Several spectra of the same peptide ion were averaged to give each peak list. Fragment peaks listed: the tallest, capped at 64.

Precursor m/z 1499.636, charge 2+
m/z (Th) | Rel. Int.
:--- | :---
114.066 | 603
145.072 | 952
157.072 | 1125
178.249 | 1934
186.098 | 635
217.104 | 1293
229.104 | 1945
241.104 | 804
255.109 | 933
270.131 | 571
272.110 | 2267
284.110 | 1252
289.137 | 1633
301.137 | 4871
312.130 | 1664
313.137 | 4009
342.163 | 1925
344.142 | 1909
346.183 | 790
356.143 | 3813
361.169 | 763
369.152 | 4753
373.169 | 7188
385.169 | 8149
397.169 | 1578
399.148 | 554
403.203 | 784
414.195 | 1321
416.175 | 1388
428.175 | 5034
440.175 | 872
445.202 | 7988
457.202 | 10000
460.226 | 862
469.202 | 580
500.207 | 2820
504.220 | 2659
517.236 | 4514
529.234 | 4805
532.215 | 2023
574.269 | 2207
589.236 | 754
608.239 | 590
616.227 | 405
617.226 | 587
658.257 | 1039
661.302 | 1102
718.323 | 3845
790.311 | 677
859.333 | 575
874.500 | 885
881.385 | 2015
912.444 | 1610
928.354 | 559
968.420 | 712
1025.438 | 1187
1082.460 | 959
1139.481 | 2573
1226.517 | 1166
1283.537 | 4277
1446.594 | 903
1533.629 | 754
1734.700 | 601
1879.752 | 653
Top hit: ISGGGSRGGGGGGYGSGGSSYGSGGGSYGSGGGGGGGR
Match confidence: 0.90
Elemental formula: C117H176N44O50; Monoisotopic mass: 2997.2582 Da; Bond coverage: 16 of 37
Annotation:
| m/z | ion |
|---|---|
| 346.183 | y4 |
| 403.203 | y5 |
| 460.226 | y6 |
| 574.269 | y8 |
| 661.302 | y9 |
| 718.323 | y10 |
| 881.385 | y11 |
| 968.420 | y12 |
| 1025.438 | y13 |
| 1082.460 | y14 |
| 1139.481 | y15 |
| 1226.517 | y16 |
| 1283.537 | y17 |
| 1446.594 | y18 |
| 1533.629 | y19 |
| 1734.700 | y22 |

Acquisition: Organism: Homo sapiens. Fragmentation used: HCD.